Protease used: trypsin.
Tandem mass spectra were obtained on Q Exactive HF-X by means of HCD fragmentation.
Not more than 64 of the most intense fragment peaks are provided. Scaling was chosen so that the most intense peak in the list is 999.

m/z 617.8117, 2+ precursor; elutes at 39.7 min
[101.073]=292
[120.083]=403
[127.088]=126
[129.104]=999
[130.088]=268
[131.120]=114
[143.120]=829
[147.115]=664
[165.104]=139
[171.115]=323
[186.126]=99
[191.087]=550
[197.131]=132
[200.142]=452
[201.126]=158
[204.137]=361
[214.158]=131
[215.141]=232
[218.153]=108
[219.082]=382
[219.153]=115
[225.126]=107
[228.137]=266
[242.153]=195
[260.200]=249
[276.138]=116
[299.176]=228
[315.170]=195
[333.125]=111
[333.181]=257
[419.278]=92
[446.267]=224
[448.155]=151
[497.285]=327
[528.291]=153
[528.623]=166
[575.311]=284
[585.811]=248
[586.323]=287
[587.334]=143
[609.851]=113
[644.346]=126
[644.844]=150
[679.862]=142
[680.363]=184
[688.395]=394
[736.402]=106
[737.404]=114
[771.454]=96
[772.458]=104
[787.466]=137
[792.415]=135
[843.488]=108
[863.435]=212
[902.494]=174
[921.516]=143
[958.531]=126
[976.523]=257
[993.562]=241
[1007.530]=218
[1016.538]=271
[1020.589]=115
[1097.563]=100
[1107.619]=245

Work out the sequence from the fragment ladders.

Precursor (2+) at m/z 617.8117: neutral mass 1233.609 Da.

y ladder from the C-terminus, baseline water + proton = 19.018:
y1 147.115: +128.097 = K
y2 204.137: +57.022 = G
y3 333.181: +129.044 = E
y4 446.267: +113.086 = L/I
y5 575.311: +129.044 = E
y6 688.395: +113.084 = L/I
y7 787.466: +99.071 = V
y8 902.494: +115.028 = D
y9 1016.538: +114.044 = N
Remainder from the last y ion to MH+: 218.08 = perhaps A + M(+15.99), or M + S (order unknown)

Starting from a proton (1.007), the b series reads from the N-terminus:
b2 219.082: +218.075 = perhaps A + M(+15.99), or M + S (order unknown)
b3 333.125: +114.043 = N
b4 448.155: +115.030 = D

So far the sequence reads <218.075>NDVLELEGK, with masses in place of the unread parts. Mass does not tell L from I, so L stands for either.

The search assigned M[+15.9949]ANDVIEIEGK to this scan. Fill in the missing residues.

M[+15.9949]A accounts for the 218.075 gap (calc. 218.073).
Whole peptide: calculated 1233.591 Da, measured 1233.609.

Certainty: firm
Ion assignments: 147.115 y1; 204.137 y2; 333.181 y3; 446.267 y4; 575.311 y5; 688.395 y6; 787.466 y7; 902.494 y8; 1016.538 y9; 219.082 b2; 333.125 b3; 448.155 b4; 129.104 y1-18; 130.088 y1-17; 186.126 y2-18; 315.170 y3-18; 191.087 a2; 585.811 parent-64^2+
Probably mixed in: KSVNEAYAILK, 2+, precursor 618.36. Ions: 260.200 y2; 863.435 b8; 921.516 y8; 976.523 b9; 1020.589 y9; 1107.619 y10